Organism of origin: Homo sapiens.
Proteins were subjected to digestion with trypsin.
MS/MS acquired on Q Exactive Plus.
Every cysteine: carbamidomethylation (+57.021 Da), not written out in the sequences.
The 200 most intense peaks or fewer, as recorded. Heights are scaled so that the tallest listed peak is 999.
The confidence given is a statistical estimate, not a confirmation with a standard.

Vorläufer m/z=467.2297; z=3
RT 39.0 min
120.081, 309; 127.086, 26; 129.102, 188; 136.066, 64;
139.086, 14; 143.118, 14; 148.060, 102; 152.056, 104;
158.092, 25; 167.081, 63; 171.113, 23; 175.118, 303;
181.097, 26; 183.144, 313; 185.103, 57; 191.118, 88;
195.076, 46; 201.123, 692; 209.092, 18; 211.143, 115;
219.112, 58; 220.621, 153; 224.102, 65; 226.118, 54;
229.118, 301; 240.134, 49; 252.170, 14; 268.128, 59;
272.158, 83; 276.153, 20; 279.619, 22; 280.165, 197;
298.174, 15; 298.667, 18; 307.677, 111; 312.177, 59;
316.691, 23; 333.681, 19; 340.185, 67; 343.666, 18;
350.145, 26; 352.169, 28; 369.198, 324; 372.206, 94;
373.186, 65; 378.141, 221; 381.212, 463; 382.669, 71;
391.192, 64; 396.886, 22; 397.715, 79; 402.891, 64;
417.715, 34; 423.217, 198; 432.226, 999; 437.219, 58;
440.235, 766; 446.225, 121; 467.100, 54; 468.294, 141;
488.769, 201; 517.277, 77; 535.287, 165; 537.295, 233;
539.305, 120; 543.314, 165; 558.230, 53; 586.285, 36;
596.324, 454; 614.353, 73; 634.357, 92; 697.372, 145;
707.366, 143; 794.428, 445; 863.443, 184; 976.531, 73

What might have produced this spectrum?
{"VEPLS(+79.97)PTGVAGHR": "99%"}

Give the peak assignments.
175.12 y1+, 312.18 y2+, 369.20 y3+, 185.10 y3++, 440.24 y4+, 220.62 y4++, 539.31 y5+, 596.32 y6+, 298.67 y6++, 697.37 y7+, 794.43 y8+, 397.72 y8++, 586.29 y11++, 391.19 y11+++, 229.12 b2+, 158.09 y1-NH3+, 352.17 y3-NH3+, 340.19 y7-H2O++, 863.44 y9-H3PO4+, 432.23 y9-H3PO4++, 976.53 y10-H3PO4+, 488.77 y10-H3PO4++, 537.30 y11-H3PO4++, 201.12 a2+, 298.17 a3+, 143.12 VA-CO internal, 171.11 VA internal, 211.14 PL internal, 378.14 PLS(+79.97) internal